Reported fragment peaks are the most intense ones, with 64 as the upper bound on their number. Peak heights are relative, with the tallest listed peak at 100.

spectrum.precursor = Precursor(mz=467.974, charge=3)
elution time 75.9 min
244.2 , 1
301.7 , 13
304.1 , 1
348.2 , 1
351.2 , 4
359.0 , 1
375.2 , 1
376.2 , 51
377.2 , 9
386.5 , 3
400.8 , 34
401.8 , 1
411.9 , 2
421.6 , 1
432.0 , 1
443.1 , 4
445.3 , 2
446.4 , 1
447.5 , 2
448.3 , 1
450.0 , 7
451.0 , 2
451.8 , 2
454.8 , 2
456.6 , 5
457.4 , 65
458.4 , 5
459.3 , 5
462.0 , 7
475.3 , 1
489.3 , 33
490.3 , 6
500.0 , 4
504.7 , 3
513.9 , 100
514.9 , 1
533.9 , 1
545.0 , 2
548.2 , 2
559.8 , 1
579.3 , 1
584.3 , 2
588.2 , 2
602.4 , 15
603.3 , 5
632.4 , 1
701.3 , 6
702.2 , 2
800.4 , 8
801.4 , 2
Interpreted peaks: y1 +K(+229.16) (376.2); y2 +L (489.3); y3 +L (602.4); y3^2 (301.7); b3 +K(+229.16)DD (588.2); b4 +L (701.3); b5 +V (800.4); b5^2 (400.8); b6^2 +L (457.4); b7^2 +L (513.9); a2 (445.3); p-18^3 (462.0); y1 13C (377.2); y2 13C (490.3); y3 13C (603.3); b4 13C (702.2); b5 13C (801.4)
Possible peptides:
1. K(+229.16)DDLVLLK(+229.16) [leaning, 65%]
2. (+229.16)-KDDLVLLK(+229.16) [doubtful, 20%]
3. anything else [doubtful, 15%]
Same sequence; the site is what is uncertain.
From protein: Syntaxin-17 (STX17, P56962); Position in protein: 81-88

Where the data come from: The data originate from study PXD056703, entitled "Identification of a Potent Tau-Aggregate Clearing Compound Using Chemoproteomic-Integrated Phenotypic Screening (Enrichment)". The analysed material came from Homo sapiens. Recorded for this sample: strain: SH-SY5Y; material: cell lysate; extract: streptavidin enrichment of probe-labelled proteins. Enzymatic digestion was performed using trypsin. Tandem mass spectra were obtained on Orbitrap Fusion Lumos by means of CID fragmentation. Fragment m/z values are accurate only to about 0.5.